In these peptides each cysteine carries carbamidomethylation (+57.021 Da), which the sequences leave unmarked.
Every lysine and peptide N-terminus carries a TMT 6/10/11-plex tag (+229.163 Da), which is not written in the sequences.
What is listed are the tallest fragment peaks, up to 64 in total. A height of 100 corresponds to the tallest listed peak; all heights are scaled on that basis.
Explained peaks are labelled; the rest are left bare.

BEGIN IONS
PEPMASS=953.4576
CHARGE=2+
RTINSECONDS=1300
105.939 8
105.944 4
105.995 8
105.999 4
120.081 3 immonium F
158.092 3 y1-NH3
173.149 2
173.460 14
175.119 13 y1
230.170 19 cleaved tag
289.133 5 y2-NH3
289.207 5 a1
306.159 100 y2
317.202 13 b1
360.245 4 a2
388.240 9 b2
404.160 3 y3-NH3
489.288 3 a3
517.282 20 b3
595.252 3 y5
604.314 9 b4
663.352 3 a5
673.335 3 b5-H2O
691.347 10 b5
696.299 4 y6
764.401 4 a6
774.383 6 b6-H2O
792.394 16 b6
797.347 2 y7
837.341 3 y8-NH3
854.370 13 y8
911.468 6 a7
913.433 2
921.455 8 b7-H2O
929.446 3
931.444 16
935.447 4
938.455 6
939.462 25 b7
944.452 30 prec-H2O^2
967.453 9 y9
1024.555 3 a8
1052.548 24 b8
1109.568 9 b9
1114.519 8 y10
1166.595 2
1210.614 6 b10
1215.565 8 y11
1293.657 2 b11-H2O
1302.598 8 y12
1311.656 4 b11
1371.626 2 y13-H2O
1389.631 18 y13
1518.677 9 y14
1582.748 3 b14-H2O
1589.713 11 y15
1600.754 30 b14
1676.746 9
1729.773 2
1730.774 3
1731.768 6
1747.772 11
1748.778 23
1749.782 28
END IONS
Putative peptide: SAESSTFLGTTSSDMR
Match probability: 0.99
Alternative assignments: -
Calculated monoisotopic mass: 1904.8989 Da; Precursor error: +0.9 ppm; Intensity explained: 76%; Bonds covered: 13 of 15; Protein match: Equatorin (EQTN, Q9NQ60); Precursor neutral mass: 1904.901 Da; Residues whose order the peaks leave open: S12-D14

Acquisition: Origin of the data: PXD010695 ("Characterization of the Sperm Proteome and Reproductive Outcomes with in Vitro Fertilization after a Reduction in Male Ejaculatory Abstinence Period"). The biological source of the sample is Homo sapiens. Recorded for this sample: material: sperm from semen; clinical group: normal. Protease for the digest: trypsin. Which instrument and fragmentation? Orbitrap Fusion and HCD.